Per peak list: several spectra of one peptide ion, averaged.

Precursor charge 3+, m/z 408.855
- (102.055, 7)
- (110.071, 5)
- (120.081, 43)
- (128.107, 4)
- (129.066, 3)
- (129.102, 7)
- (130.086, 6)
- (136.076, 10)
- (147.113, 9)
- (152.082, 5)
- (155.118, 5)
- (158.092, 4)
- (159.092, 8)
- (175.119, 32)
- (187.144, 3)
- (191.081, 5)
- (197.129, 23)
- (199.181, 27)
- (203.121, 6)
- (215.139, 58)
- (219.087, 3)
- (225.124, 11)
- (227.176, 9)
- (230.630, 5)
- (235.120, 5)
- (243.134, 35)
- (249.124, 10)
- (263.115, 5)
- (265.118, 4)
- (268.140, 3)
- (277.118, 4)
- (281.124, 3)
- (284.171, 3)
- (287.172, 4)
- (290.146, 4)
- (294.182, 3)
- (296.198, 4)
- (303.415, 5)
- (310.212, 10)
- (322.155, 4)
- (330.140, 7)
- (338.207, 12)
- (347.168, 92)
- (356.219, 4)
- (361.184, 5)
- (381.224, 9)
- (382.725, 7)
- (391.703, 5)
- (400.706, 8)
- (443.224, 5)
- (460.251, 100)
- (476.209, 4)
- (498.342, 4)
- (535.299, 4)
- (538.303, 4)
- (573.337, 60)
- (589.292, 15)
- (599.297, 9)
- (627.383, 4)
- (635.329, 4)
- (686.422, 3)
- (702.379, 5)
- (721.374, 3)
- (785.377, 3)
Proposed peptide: FEYWAM(+15.99)PHK
Certainty: 99%
Modifications: oxidation on M6
Matched intensity: 18%
Bonds covered: 6 of 8
From protein: Protein/nucleic acid deglycase 1 (hchA, P31658)
Protein positions: 104-112
Organism: Escherichia coli
Order not fixed by the main ion series: F1-E2, A5-M6
Annotated peaks:
102.055 → immonium E
110.071 → immonium H
120.081 → immonium F
129.102 → y_1-H2O
130.086 → y_1-NH3
136.076 → immonium Y
147.113 → y_1
159.092 → immonium W
249.124 → a_2
277.118 → b_2
284.171 → y_2
381.224 → y_3
535.299 → y_5-CH4SO
599.297 → y_5
721.374 → y_6-CH4SO
785.377 → y_6

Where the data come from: Source species: Escherichia coli. The fragmentation method was HCD.